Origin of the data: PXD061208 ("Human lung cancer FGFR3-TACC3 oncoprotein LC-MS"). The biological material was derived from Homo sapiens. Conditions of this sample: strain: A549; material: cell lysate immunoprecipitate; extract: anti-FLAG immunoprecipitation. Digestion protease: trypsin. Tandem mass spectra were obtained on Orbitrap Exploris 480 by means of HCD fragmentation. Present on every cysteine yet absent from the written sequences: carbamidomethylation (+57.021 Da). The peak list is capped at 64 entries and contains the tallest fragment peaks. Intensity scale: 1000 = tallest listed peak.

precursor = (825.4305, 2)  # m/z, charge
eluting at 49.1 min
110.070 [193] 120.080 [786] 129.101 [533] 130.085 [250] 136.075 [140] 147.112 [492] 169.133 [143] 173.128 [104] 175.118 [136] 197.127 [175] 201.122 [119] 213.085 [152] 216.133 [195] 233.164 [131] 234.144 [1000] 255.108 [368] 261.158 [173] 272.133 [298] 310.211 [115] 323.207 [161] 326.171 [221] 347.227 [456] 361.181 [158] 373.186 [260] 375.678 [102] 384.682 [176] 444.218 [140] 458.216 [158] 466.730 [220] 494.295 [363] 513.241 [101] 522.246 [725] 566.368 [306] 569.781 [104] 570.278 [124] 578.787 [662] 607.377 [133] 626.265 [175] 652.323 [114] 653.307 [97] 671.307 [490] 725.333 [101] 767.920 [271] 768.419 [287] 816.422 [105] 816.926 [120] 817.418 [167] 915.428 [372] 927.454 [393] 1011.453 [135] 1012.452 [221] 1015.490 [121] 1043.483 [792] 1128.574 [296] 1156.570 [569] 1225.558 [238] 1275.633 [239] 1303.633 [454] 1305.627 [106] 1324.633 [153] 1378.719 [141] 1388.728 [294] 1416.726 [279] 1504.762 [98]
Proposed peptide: DRPASGSPFQLFLSK, probability 0.99
Chemical formula: C75H116N20O22 | Monoisotopic mass: 1648.8573 Da | Intensity explained: 75% | Backbone bonds with an ion: 10 of 14 | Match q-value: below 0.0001 | Protein match: E3 ubiquitin-protein ligase UHRF1 (UHRF1, Q96T88) | Organism: Homo sapiens | Order taken from the database: P3-S7
Fragment ions:
147.112: y1
234.144: y2
347.227: y3
494.295: y4
607.377: y5
1378.719: y13
767.920: y14^2
272.133: b2
671.307: b7
384.682: b8^2
915.428: b9
458.216: b9^2
1043.483: b10
522.246: b10^2
1156.570: b11
578.787: b11^2
1303.633: b12
652.323: b12^2
1416.726: b13
129.101: y1-18
130.085: y1-17
216.133: y2-18
255.108: b2-17
375.678: b8-18^2
513.241: b10-18^2
569.781: b11-18^2
570.278: b11-17^2
1015.490: a10
1128.574: a11
1275.633: a12
1388.728: a13
816.422: precursor-18^2
173.128: int. LS-28
201.122: int. LS
233.164: int. LF-28
261.158: int. LF
373.186: int. PFQ
120.080: immonium F
768.419: y14^2 13C
816.926: precursor-18^2 13C